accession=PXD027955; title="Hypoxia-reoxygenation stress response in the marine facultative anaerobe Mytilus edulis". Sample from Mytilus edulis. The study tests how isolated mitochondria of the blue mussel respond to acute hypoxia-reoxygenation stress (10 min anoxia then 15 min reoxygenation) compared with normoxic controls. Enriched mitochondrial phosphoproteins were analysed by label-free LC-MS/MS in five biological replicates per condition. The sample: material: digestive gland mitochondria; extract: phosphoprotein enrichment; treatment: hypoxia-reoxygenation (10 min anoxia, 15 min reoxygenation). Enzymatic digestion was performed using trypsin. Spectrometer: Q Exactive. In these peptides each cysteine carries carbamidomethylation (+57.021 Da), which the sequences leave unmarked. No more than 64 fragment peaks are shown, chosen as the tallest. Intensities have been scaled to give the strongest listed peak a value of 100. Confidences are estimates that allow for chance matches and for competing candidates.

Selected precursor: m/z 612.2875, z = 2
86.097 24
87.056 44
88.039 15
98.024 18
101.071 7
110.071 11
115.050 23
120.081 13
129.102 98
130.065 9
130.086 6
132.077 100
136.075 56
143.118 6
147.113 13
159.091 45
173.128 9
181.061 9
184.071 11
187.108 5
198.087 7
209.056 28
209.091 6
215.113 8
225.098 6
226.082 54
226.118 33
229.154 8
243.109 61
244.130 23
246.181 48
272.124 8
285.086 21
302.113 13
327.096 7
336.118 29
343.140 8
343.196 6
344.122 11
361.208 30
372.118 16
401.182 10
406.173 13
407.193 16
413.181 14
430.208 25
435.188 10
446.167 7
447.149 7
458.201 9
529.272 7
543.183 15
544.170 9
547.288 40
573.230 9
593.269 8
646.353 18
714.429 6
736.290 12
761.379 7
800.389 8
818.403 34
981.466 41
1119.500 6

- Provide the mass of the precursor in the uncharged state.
  1222.560 Da, which is the difference m/z − 1.00728 multiplied by 2.

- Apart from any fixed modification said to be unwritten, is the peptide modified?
  No modification to report.

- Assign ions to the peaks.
  y2 (246.181) | y3 (361.208) | y4 (547.288) | y5 (646.353) | y6 (761.379) | y7 (818.403) | y8 (981.466) | b2 (243.109) | b3 (406.173) | y2-NH3 (229.154) | y3-H2O (343.196) | y4-H2O (529.272) | y7-H2O (800.389) | b2-H2O (225.098) | b2-NH3 (226.082) | b4-NH3 (446.167) | a1 (87.056) | a2 (215.113) | internal DK (244.130) | internal GDV (272.124) | internal WD (302.113) | internal YGD (336.118) | internal DVW (401.182) | internal WDK (430.208) | internal YGDV (435.188) | internal GDVW (458.201) | immonium D (88.039) | immonium Q (101.071) | immonium Y (136.075) | immonium W (159.091)

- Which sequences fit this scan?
  * NQYGDVWDKV, 0.99

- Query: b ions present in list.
  b2 and b3.

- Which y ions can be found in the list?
  y2, y3, y4, y5, y6, y7 and y8.

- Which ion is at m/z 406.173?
  It is b3 at m/z 406.173: the first 3 residues (NQY), charge 1+.